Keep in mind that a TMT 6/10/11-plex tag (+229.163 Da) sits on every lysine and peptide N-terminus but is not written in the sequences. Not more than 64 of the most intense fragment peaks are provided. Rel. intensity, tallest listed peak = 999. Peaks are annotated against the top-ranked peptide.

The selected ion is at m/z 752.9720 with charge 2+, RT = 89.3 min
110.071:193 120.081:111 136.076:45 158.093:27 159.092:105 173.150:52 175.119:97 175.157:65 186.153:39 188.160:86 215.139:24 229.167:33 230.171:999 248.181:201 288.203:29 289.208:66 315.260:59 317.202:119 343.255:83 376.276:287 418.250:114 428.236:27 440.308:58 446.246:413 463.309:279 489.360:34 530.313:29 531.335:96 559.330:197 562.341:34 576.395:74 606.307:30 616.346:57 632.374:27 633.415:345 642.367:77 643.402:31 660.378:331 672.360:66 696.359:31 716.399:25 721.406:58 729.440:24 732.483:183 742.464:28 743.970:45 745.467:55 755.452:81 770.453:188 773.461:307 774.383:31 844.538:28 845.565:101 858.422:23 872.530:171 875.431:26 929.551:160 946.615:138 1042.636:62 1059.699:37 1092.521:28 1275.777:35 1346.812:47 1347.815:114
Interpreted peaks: y1 +K (376.276); y2 +S (463.309); y3 +I (576.395); y4 +G (633.415); y5 +V (732.483); y6 +L (845.565); y7 +T (946.615); y8 +I (1059.699); b1 +S (317.202); b2 +E (446.246); b3 +I (559.330); b4 +T (660.378); b5 +L (773.461); b6 +V (872.530); b7 +G (929.551); b8 +I (1042.636); b2-H2O (428.236); b4-H2O (642.367); b5-H2O (755.452); a1 (289.208); a2 (418.250); a3 (531.335); a5 (745.467); a6 (844.538); p-H2O^2+ (743.970); internal-IT (215.139); cleaved tag (230.171)
First choice: SEITLVGISK 0.99
Chemical formula: C62[13C]8H123N13[15N]2O20; Monoisotopic mass: 1503.9278 Da; Intensity explained: 68%; Bonds covered: 9 of 9; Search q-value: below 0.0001; Organism: Homo sapiens; Order not fixed by the main ion series: none

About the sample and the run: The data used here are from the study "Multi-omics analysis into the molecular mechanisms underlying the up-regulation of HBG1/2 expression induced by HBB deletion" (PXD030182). Species sampled: Homo sapiens. Recorded for this sample: strain: HUDEP2; material: cells; mixed conditions: wild type and HBB knockout. Proteolysis: trypsin. MS/MS on LTQ Orbitrap, fragmentation by HCD.